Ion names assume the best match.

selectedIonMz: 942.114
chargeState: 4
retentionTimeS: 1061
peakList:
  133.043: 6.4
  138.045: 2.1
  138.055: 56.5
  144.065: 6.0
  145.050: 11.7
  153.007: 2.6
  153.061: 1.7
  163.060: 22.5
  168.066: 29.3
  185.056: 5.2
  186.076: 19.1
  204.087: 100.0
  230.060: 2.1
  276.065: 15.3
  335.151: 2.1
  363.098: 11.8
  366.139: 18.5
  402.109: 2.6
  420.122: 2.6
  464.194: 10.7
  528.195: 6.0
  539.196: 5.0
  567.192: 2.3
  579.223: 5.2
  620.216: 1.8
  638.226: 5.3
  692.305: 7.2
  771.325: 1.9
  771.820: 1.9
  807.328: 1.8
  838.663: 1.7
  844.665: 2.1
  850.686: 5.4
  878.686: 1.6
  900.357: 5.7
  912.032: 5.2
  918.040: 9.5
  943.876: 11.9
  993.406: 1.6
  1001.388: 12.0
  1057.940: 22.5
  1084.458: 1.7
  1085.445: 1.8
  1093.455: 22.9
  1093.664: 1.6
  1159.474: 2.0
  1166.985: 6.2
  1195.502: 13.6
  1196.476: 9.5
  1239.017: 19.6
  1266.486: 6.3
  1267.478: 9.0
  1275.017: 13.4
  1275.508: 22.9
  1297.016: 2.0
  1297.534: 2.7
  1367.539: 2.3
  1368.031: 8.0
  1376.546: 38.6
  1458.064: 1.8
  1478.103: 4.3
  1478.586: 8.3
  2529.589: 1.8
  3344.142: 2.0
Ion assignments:
mz,ion
335.151,y2
464.194,y3
579.223,y4
692.305,y5
807.328,y6
276.065,b2
363.098,b3
420.122,b4
567.192,b5
638.226,b6
1085.445,y18-NH3++
402.109,b4-H2O
620.216,b6-H2O
133.043,a1
539.196,a5
138.055,ox HexNAc fragment
144.065,ox HexNAc fragment
168.066,ox HexNAc-2H2O
186.076,ox HexNAc-H2O
204.087,ox HexNAc
366.139,ox HexHexNAc
528.195,ox Hex2HexNAc
918.040,Y1+++
1275.017,Y0++
1376.546,Y1++
1275.508,Y0++ iso1
First choice: C[Carbamidomethyl]DSGFALDSEERN[Glycan:HexNAc2Hex5]C[Carbamidomethyl]TDIDEC[Carbamidomethyl]R
P(correct): 90%
Molecular formula: C144H229N33O78S3
Calculated mass: 3764.4129 Da
Backbone bonds with an ion: 10 of 20
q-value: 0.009
Protein's organism: Homo sapiens
Precursor neutral mass: 3764.427 Da
Residues the ladder does not order: C1-D2, L7-T15, C20-R21

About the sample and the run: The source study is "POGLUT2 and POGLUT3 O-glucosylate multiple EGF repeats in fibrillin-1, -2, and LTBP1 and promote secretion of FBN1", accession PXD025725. The sample analysed here came from Homo sapiens. Sample details: strain: HEK293T; material: recombinant protein purified from conditioned medium; genotype: wild type; protein: FBN1 N-terminal fragment. Digestion enzyme: trypsin. How were the spectra acquired? On Q Exactive, using HCD.